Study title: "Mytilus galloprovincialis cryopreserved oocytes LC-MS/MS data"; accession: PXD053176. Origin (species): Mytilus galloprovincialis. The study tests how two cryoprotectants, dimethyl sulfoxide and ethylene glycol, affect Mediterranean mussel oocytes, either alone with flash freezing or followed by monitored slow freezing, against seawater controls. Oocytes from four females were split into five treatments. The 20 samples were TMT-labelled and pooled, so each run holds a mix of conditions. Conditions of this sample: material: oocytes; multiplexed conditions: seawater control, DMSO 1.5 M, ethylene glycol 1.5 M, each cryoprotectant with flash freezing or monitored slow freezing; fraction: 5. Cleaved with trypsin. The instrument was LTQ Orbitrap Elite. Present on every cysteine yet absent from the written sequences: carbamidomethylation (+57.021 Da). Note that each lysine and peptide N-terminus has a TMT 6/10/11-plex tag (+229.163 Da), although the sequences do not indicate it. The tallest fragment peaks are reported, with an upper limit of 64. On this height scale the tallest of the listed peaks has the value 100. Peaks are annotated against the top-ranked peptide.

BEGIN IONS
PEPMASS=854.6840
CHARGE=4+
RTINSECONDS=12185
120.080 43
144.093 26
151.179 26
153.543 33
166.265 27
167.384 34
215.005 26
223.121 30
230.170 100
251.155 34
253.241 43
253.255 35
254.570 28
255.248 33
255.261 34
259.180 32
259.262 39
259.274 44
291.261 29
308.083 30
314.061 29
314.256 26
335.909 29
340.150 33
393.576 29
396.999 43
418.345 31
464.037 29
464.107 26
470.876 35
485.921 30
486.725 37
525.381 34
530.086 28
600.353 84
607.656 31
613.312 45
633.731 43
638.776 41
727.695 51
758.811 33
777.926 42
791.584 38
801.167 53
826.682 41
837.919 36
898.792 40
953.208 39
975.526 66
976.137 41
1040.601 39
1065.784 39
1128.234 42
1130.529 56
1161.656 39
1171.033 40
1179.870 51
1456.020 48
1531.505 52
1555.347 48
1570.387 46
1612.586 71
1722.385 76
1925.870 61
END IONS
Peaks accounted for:
y4 613.312
b3 +LEQ 600.353
b6 +IFD 975.526
immonium F 120.080
cleaved tag 230.170
Peptide candidates:
* LEQIFDKLDQLDQLDGDDDQYFQR, 60%
Observed mass: 3414.707 Da